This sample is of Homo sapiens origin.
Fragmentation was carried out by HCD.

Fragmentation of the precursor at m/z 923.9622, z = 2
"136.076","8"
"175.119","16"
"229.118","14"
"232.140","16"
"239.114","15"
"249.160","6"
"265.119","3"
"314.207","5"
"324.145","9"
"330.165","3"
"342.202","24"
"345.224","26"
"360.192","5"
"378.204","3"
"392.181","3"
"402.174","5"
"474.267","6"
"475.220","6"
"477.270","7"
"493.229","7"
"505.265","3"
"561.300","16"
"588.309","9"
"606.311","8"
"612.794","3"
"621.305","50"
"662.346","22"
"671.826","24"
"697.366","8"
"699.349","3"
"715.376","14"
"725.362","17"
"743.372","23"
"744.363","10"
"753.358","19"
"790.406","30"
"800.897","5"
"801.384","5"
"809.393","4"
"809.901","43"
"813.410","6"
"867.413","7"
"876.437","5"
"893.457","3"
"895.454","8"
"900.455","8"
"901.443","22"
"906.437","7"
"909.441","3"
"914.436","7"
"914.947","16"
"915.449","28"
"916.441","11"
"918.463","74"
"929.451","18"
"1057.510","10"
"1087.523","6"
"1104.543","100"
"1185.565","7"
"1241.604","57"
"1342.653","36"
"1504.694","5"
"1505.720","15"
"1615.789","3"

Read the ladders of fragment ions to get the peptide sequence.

Precursor record: m/z 923.9622 | charge 2+ | neutral mass 1845.910 Da.

The y ladder begins at 19.018 (water plus a proton) and is read from the C-terminus:
y1 175.119: +156.101 = R
y2 232.140: +57.021 = G
y3 345.224: +113.084 = L/I
y4 474.267: +129.043 = E
y5 561.300: +87.033 = S
y6 662.346: +101.046 = T
y7 790.406: +128.060 = Q
y8 918.463: +128.057 = Q
y9 1104.543: +186.080 = W
y10 1241.604: +137.061 = H
y11 1342.653: +101.049 = T
y12 1505.720: +163.067 = Y
Subtract the last y ion from the whole peptide (MH+): 341.20 = a stretch that the mass alone does not identify

Start at 1.007 (a proton) and follow the b series from the N-terminus:
b2 229.118: +228.111 = a gap that fits D + L/I, or E + V, or M + P (order open)
b3 342.202: +113.084 = L/I
b4 505.265: +163.063 = Y
b5 606.311: +101.046 = T
b6 743.372: +137.061 = H
b7 929.451: +186.079 = W
b8 1057.510: +128.059 = Q
b9 1185.565: +128.055 = Q

From these steps alone: (228.111 Da)LYTHWQQTSELGR. I and L are not distinguished.

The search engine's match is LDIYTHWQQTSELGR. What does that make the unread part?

LD accounts for the 228.111 gap (calc. 228.111).
The peptide's calculated mass is 1845.901 Da.

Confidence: very strong
Explained peaks: 136.076 immonium Y | 175.119 y1 | 229.118 b2 | 232.140 y2 | 239.114 int. TH | 265.119 int. YT | 314.207 a3 | 324.145 int. HW | 330.165 int. SEL | 342.202 b3 | 345.224 y3 | 360.192 int. IYT-H2O | 378.204 int. IYT | 392.181 int. DIY | 402.174 int. YTH | 474.267 y4 | 477.270 a4 | 493.229 int. DIYT | 505.265 b4 | 561.300 y5 | 606.311 b5 | 612.794 y10-NH3^2 | 621.305 y10^2 | 662.346 y6 | 671.826 y11^2 | 715.376 a6 | 725.362 b6-H2O | 743.372 b6 | 753.358 y12^2 | 790.406 y7 | 800.897 y13-H2O^2 | 801.384 y13-NH3^2 | 809.901 y13^2 | 867.413 y14^2 | 900.455 y8-H2O | 901.443 y8-NH3 | 914.947 precursor-H2O^2 | 915.449 precursor-NH3^2 | 918.463 y8 | 929.451 b7 | 1057.510 b8 | 1087.523 y9-NH3 | 1104.543 y9 | 1185.565 b9 | 1241.604 y10 | 1342.653 y11 | 1505.720 y12